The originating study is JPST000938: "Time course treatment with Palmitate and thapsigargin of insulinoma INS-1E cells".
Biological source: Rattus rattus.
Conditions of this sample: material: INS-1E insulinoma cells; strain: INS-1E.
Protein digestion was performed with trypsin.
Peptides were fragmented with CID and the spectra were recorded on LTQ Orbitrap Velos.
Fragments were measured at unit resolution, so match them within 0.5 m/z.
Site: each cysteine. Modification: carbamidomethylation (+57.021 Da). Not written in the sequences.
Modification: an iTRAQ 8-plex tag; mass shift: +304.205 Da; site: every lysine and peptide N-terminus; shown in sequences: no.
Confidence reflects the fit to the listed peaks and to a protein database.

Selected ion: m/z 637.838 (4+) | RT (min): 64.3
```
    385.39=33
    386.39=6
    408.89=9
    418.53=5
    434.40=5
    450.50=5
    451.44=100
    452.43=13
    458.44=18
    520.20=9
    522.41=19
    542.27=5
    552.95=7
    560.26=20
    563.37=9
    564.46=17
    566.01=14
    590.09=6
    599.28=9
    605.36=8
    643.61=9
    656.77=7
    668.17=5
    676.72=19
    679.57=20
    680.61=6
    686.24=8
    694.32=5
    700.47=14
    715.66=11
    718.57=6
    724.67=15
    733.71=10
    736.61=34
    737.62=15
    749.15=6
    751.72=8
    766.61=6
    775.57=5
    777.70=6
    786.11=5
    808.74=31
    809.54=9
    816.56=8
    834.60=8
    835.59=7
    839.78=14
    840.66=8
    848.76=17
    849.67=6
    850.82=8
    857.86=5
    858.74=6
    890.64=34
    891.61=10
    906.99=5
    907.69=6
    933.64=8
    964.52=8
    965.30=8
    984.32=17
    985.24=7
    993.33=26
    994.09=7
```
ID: EELGTVNGM(ox)TITM(ox)VGDLK (99%)
Modified residues: oxidation on M9 and oxidation on M13
Matched intensity: 46%
Bond coverage: 9 of 17
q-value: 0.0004
Measured neutral mass: 2547.323 Da
Order taken from the database: E1-E2, L3-T5, G8-I11, T12-V14
Labelled peaks: 451.44: y1, 736.61: y4, 808.74: y12^2+, 993.33: b16^2+, 679.57: y3, 564.46: y2, 984.32: b16-H2O^2+, 848.76: b13-H2O^2+, 737.62: y4 isotope, 724.67: b11-H2O^2+, 452.43: y1 isotope, 733.71: b11^2+, 563.37: b2, 834.60: b5, 751.72: y11^2+, 816.56: b5-H2O, 933.64: b6, 680.61: y3 isotope, 718.57: y4-H2O